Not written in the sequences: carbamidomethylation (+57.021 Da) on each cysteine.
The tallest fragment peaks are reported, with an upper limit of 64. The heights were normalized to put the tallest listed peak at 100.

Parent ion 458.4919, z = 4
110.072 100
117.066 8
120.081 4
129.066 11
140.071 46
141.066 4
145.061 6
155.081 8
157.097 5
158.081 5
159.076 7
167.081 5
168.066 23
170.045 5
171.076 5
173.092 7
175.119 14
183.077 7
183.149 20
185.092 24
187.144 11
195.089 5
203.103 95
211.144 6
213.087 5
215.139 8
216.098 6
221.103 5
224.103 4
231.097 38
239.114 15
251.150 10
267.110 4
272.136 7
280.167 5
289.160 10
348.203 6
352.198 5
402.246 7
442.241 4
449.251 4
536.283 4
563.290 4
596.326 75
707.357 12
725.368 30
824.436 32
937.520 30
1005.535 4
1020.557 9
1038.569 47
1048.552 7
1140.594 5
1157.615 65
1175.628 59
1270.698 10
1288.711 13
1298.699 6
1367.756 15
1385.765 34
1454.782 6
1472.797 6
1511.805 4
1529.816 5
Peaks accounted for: 175.119 [y1], 289.160 [y2], 402.246 [y3], 596.326 [y5], 725.368 [y6], 824.436 [y7], 937.520 [y8], 1038.569 [y9], 1175.628 [y10], 1288.711 [y11], 1385.765 [y12], 1472.797 [y13], 1529.816 [y14], 231.097 [b2], 272.136 [y2-NH3], 442.241 [y4-NH3], 707.357 [y6-H2O], 1020.557 [y9-H2O], 1157.615 [y10-H2O], 1270.698 [y11-H2O], 1367.756 [y12-H2O], 1454.782 [y13-H2O], 1511.805 [y14-H2O], 213.087 [b2-H2O], 203.103 [a2], 117.066 [int(GS-CO)], 129.066 [int(AG)], 145.061 [int(GS)], 157.097 [int(SP-CO)], 167.081 [int(SP-H2O)], 183.149 [int(PL-CO)], 185.092 [int(SP)], 187.144 [int(TL-CO)], 195.089 [int(HG)], 211.144 [int(PL)], 215.139 [int(TL)], 216.098 [int(AGS)], 221.103 [int(HT-H2O)], 239.114 [int(HT)], 251.150 [int(LH)], 267.110 [int(EH)], 348.203 [int(PLH)], 352.198 [int(LHT)], 449.251 [int(PLHT)], 110.072 [H immonium]
Peptide: TEAGSPLHTLVEHGINR - 0.99
Calculated monoisotopic mass: 1829.9384 Da; Precursor error: +0.0 ppm; Bonds covered: 14 of 16; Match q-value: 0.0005; Observed mass: 1829.938 Da; Order not shown by the fragments: T1-E2, H13-G14

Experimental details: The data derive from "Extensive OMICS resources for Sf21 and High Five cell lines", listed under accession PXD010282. Species in the dataset: Spodoptera frugiperda and Trichoplusia ni. Cell pellets lysed by sonication in RapiGest, reduced/alkylated, TCA precipitated, LysC/trypsin digested, HLB desalted, offline high-pH RP fractionation into 10 pooled fractions; nanoLC-MS/MS DDA HCD on Orbitrap Fusion Lumos. The sample: strain: Sf21; material: cells; extract: tryptic peptides, high pH reversed-phase prefractionated; method: MaxQuant Andromeda peak list, HCD FTMS. Digestion was done with trypsin. Where isotope peaks gave a fragment's charge, it was converted to its singly charged m/z.